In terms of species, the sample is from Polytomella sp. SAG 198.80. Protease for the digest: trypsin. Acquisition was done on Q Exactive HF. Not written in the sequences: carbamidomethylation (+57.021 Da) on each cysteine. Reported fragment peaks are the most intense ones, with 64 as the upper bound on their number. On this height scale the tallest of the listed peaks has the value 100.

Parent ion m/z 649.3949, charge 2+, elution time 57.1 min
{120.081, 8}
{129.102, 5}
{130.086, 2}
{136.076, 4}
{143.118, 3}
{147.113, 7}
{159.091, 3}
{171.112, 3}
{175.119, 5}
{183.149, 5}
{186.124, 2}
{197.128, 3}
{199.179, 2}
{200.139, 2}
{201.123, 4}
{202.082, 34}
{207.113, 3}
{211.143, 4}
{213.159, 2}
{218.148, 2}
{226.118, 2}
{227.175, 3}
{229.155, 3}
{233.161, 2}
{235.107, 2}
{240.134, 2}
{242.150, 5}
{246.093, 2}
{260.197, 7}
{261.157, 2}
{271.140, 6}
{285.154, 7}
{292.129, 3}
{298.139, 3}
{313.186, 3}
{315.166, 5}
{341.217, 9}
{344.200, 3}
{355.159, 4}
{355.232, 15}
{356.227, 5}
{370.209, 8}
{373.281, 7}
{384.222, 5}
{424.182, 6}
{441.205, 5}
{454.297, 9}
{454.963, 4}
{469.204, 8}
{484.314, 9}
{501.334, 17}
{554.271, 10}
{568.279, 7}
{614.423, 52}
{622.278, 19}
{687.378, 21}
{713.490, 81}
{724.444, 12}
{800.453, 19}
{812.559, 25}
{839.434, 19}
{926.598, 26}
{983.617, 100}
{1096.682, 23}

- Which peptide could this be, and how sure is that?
  - SNLGNVVLQLLK (confidence 99%)

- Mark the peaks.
  983.617 y9
713.490 y6
614.423 y5
202.082 b2
926.598 y8
812.559 y7
501.334 y4
355.232 int(LQL)
341.217 int(VLQ)
484.314 y4-NH3
469.204 b5-NH3
370.209 int(GNVV)
260.197 y2
147.113 y1
373.281 y3
285.154 int(NLG)
271.140 int(GNV)
384.222 int(LGNV)
129.102 y1-H2O
242.150 int(LQ)
315.166 b3
355.159 b4-NH3
313.186 int(NVV)
298.139 b3-NH3
227.175 int(LL)
143.118 int(LG-CO)
171.112 int(LG)
130.086 y1-NH3
199.179 int(LL-CO)
213.159 int(VL)

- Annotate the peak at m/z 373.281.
  What appears at m/z 373.281 is y3, namely the last 3 residues (LLK), charge 1+.

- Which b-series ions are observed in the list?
  b2 and b3.

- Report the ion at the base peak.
  The ion observed at m/z 983.617 is y9. It represents the last 9 residues (GNVVLQLLK), charge 1+.

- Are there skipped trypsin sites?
  No.